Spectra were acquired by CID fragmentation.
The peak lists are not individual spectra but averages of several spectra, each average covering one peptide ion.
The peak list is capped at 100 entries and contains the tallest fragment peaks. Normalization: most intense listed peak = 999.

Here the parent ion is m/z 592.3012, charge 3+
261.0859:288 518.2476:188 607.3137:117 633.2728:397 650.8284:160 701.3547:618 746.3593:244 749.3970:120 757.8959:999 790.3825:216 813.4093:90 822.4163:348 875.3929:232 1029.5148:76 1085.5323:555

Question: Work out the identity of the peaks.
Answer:
518.2476: y4+
633.2728: y5+
746.3593: y6+
875.3929: y7+
1085.5323: y9+
607.3137: y10++
650.8284: y11++
701.3547: y12++
757.8959: y13++
822.4163: y14++
261.0859: b2+
1029.5148: b9+
813.4093: y14-H2O++

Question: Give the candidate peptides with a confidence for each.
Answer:
1. MEITSKPIELDEVDR: high, 99%

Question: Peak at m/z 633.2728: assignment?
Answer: The peak at m/z 633.2728 is assigned to y5+, which represents the last 5 residues (DEVDR), charge 1+.